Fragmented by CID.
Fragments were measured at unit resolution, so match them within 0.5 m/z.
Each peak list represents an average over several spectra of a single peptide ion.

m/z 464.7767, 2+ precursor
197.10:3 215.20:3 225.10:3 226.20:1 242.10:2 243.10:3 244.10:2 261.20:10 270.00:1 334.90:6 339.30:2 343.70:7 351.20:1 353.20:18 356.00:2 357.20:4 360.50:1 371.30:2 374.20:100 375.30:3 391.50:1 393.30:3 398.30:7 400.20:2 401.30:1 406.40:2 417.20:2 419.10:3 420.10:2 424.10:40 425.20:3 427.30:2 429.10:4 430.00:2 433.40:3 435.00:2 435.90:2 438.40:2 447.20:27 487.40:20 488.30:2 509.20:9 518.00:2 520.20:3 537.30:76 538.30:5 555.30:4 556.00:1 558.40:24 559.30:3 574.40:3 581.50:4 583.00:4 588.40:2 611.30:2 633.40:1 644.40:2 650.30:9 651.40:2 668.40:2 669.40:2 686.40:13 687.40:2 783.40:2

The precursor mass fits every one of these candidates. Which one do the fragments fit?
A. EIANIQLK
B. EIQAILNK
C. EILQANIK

Chosen: B (EIQAILNK).

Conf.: 99%
Matched peaks: 215.20 a2+ | 225.10 b2-H2O+ | 261.20 y2+ | 343.70 y6++ | 353.20 b3-H2O+ | 357.20 y3-NH3+ | 374.20 y3+ | 375.30 y3+ isotope | 487.40 y4+ | 488.30 y4+ isotope | 537.30 b5-H2O+ | 555.30 b5+ | 558.40 y5+ | 559.30 y5+ isotope | 650.30 b6-H2O+ | 668.40 b6+ | 686.40 y6+ | 687.40 y6+ isotope